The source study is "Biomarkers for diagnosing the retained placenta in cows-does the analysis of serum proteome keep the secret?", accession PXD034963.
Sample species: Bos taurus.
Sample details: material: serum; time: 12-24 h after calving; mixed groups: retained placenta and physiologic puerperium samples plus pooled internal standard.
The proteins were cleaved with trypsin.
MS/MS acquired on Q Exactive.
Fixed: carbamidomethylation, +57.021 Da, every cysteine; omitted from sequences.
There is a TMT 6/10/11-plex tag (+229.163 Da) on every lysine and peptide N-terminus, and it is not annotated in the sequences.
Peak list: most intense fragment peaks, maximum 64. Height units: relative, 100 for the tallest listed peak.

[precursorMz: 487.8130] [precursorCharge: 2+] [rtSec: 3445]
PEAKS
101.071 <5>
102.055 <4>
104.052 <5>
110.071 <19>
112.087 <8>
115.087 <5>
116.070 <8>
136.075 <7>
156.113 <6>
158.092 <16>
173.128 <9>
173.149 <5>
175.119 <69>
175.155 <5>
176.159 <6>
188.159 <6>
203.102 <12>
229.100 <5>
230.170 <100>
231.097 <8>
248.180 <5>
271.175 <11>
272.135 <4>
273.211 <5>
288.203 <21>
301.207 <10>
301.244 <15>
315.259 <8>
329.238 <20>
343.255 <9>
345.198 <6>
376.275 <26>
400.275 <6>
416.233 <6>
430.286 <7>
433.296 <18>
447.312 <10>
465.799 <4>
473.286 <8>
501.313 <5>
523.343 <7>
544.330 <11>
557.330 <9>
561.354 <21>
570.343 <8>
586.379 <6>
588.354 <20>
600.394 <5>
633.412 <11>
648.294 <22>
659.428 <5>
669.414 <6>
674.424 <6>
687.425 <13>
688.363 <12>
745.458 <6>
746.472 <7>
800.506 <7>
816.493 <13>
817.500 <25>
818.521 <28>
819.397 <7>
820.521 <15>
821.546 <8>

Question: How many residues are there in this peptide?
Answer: 7 residues long.

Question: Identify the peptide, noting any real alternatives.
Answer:
- AVTSVLR (0.99)

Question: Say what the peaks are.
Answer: 230.17 tag ion; 175.12 y(1); 288.20 y(2); 588.35 b(4); 158.09 y(1)-17; 687.43 b(5); 271.18 y(2)-17; 301.21 b(1); 112.09 imm. R-17; 570.34 b(4)-18; 800.51 b(6); 674.42 y(6); 669.41 b(5)-18; 400.28 b(2); 273.21 a(1); 659.43 a(5)

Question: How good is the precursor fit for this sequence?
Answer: The expected m/z is 487.8134, making the error -0.9 ppm.

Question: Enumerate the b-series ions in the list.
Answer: b1, b2, b4, b5 and b6.